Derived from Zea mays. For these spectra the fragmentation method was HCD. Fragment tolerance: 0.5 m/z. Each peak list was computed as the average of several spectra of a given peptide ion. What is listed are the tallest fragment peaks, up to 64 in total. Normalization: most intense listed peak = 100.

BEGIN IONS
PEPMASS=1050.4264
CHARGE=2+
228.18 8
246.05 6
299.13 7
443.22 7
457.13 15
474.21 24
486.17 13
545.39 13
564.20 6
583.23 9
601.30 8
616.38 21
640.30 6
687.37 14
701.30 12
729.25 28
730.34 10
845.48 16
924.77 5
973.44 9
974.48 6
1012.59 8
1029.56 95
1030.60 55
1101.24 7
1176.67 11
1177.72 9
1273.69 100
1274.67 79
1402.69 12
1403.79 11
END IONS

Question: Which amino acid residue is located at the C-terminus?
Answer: The residue is arginine (R).

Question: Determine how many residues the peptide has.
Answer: Length: 22 residues.

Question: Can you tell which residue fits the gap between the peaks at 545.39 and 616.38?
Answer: The gap comes to 70.99. The residue that fits is alanine (A), residue mass 71.04.

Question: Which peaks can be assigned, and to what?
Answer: [(474.21, "y6+"), (545.39, "y7+ +A"), (616.38, "y8+ +A"), (687.37, "y9+ +A"), (845.48, "y11+ +SA"), (1029.56, "y13+ +PS"), (1176.67, "y14+ +F"), (1273.69, "y15+ +P"), (1402.69, "y16+ +E"), (583.23, "b5+"), (1012.59, "y13-NH3+"), (299.13, "b4-H3PO4+"), (729.25, "b7-H3PO4+"), (973.44, "b9-H3PO4+"), (730.34, "b7-H3PO4+ isotope"), (974.48, "b9-H3PO4+ isotope"), (1030.60, "y13+ isotope"), (1177.72, "y14+ isotope"), (1274.67, "y15+ isotope"), (1403.79, "y16+ isotope")]

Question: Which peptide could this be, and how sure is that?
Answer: GGDS[+79.9663]WDEPFPSSAAAAAGGGGR
Confidence: high

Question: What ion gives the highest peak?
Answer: m/z: 1273.69 | Ion: y15+ | Description: the last 15 residues (PFPSSAAAAAGGGGR), charge 1+